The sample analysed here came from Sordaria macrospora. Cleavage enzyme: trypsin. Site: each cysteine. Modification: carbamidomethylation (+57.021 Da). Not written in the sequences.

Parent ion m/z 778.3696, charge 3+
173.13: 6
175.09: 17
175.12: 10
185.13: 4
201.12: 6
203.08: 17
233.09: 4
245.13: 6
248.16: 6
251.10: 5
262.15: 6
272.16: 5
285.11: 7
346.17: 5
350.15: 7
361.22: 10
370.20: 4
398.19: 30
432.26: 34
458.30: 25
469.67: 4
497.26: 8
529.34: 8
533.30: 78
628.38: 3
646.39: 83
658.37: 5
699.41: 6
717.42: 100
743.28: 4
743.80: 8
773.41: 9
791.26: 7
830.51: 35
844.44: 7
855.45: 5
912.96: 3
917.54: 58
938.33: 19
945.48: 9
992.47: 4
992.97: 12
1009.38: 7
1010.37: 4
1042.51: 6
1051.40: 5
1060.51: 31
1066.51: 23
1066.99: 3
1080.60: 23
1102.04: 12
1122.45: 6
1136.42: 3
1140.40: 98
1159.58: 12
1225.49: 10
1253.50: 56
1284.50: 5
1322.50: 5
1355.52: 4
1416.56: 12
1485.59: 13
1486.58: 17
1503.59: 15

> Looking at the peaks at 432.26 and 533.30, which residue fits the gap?
Gap 101.04: threonine (T), residue mass 101.05.

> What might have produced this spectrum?
#1 MAFCDDREDIYSLALTAVSR (very high)

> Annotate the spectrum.
717.42 y7; 1140.40 b9; 646.39 y6; 533.30 y5; 917.54 y9; 1253.50 b10; 830.51 y8; 432.26 y4; 1080.60 y10; 203.08 b2; 1486.58 b12-NH3; 175.09 a2; 1503.59 b12; 1485.59 b12-H2O; 1416.56 b11; 361.22 y3; 175.12 y1; 1225.49 a10; 350.15 b3; 262.15 y2; 699.41 y7-H2O; 173.13 int. SL-CO; 201.12 int. SL; 245.13 y2-NH3; 272.16 int. SLA; 251.10 int. YS; 185.13 int. LA; 992.47 y17++; 233.09 int. YS-H2O; 628.38 y6-H2O

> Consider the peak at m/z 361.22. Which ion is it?
The m/z 361.22 peak is y3, meaning the last 3 residues (VSR), charge 1+.

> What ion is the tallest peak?
Peak at m/z 717.42, assigned y7: the last 7 residues (ALTAVSR), charge 1+.

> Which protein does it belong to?
Hydroxymethylglutaryl-CoA synthase (SMACR_06340, A0A8S8ZYV6), residues 47 to 66.

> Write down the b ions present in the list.
b2, b3, b9, b10, b11 and b12.